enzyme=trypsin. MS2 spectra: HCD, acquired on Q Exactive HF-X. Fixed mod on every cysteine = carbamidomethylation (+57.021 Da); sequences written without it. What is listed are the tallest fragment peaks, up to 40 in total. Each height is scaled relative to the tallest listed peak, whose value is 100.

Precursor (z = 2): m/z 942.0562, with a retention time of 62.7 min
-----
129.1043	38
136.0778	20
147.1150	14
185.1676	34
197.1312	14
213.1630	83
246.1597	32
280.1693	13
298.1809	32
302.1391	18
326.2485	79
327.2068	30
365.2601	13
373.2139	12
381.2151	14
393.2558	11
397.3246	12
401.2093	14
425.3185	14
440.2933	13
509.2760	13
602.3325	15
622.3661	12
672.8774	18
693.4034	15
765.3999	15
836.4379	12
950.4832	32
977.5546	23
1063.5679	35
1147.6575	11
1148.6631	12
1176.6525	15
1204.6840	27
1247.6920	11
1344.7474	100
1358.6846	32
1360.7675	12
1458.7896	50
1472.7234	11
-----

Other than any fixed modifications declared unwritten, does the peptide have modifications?
Nope.

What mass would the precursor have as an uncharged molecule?
Neutral mass = 2 × (m/z − 1.00728) = 1882.098 Da.

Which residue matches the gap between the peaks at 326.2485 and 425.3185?
Here the gap is 99.0700, a match for valine (V) with its residue mass of 99.0684.

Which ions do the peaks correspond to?
y2 at 246.1597, y6 at 602.3325, y7 at 765.3999, y8 at 836.4379, y9 at 950.4832, y10 at 1063.5679, y11 at 1176.6525, y12 at 1247.6920, y13 at 1344.7474, y13^2+ at 672.8774, y14 at 1458.7896, b2 at 213.1630, b3 at 326.2485, b4 at 425.3185, a2 at 185.1676, a4 at 397.3246, int(LVN) at 327.2068, imm(Y) at 136.0778

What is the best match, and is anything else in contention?
LVLVNPALLNAYGLADAR
Probability: 99%
Other contenders: none

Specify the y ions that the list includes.
y2, y6, y7, y8, y9, y10, y11, y12, y13 and y14.

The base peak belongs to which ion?
m/z 1344.7474 is labelled y13, which refers to the last 13 residues (PALLNAYGLADAR), charge 1+.

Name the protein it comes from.
PTS trehalose transporter subunit IIBC (CNY62_07265, A0A1D2LGH0, Brochothrix thermosphacta), residues 195 to 212; number of other genes with the same peptide: 1.